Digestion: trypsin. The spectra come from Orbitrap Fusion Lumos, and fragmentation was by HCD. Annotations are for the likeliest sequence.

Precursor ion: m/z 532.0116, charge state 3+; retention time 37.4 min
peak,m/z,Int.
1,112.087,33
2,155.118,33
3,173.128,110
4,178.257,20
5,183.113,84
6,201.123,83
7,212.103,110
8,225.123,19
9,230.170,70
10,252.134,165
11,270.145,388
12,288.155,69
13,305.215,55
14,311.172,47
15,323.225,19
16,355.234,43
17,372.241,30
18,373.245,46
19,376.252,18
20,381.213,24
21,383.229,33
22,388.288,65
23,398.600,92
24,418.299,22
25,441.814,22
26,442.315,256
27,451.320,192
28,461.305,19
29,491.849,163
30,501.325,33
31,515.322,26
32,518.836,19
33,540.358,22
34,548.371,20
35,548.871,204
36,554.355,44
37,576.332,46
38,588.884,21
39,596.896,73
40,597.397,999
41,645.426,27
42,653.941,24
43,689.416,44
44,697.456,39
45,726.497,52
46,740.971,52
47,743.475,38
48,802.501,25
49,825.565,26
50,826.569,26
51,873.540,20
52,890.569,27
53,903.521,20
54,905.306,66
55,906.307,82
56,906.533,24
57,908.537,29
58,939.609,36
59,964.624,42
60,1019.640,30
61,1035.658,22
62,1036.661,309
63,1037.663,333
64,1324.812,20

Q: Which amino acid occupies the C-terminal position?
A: The residue is lysine (K).

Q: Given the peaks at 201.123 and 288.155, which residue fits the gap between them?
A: Observed 87.032, residue mass 87.032, matched to serine (S).

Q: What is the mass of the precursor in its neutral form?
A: Result 1593.013 Da; calc: (m/z − 1.00728) × 3.

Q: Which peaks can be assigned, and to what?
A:
451.320,y1 +K(+304.21)
442.315,y2++ +K(+304.21)
491.849,y3++ +V
548.871,y4++ +N
597.397,y5++ +P
653.941,y6++ +L
697.456,y7++ +S
740.971,y8++ +S
201.123,b2 +IS
288.155,b3 +S
540.358,y4-NH3++
588.884,y5-NH3++
645.426,y6-NH3++
183.113,b2-H2O
270.145,b3-H2O
383.229,b4-H2O
173.128,a2
212.103,int. PN
311.172,int. PNV
743.475,int. PNVK(+304.21)
305.215,whole tag

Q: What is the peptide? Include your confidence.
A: ISSLPNVK(+304.21)K(+304.21) [high, 99%]

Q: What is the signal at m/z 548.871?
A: m/z 548.871 is assigned as y4++, that is, the last 4 residues (NVKK), charge 2+.

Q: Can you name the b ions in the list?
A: b2 and b3.

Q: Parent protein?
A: Glutathione S-transferase A1 (Gsta1, P13745), residues 188 to 196; it is shared, with other genes numbering 3.

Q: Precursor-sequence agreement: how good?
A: Theoretical m/z 532.0110; mass error +1.2 ppm.